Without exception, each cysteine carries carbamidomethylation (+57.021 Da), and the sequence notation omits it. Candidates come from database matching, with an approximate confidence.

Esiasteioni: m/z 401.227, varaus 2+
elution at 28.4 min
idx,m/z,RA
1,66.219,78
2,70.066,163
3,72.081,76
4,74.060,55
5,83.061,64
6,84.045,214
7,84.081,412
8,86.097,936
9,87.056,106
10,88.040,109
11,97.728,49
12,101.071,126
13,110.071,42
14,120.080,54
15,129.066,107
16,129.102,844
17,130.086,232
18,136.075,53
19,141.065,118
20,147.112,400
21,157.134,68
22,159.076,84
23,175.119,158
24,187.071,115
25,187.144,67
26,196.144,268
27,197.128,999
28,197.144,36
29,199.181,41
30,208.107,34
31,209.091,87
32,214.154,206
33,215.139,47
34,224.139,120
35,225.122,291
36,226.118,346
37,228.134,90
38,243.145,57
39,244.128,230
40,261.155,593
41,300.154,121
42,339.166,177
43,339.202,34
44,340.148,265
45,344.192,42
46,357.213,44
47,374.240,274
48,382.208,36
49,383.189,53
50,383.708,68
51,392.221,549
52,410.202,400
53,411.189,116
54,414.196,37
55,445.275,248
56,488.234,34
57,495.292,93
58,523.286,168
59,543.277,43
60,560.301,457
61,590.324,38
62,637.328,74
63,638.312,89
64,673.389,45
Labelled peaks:
147.112 → y(1)
261.155 → y(2)
374.240 → y(3)
445.275 → y(4)
560.301 → y(5)
673.389 → y(6)
129.102 → y(1)-18
130.086 → y(1)-17
243.145 → y(2)-18
244.128 → y(2)-17
357.213 → y(3)-17
543.277 → y(5)-17
224.139 → b(2)-18
225.122 → b(2)-17
339.166 → b(3)-18
340.148 → b(3)-17
410.202 → b(4)-18
411.189 → b(4)-17
523.286 → b(5)-18
637.328 → b(6)-18
638.312 → b(6)-17
101.071 → a(1)
214.154 → a(2)
392.221 → p-18(2+)
159.076 → int DA-28
187.071 → int DA
228.134 → int LN
300.154 → int LDA
414.196 → int DALN
84.045 → Q-17 immonium
84.081 → K-17 immonium
86.097 → L/I immonium
87.056 → N immonium
88.040 → D immonium
Leading candidate: QLDALNK
Chance of being right: 50%
Other possibilities: QLDAINK - 50%
Leucine and isoleucine cannot be told apart here.

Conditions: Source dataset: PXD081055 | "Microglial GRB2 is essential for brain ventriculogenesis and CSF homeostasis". Species of origin: Mus musculus. Sample details: material: whole brain; genotype: wild type (Grb2 fl/fl control). The protease here was trypsin. MS2 spectra: HCD, acquired on Q Exactive Plus.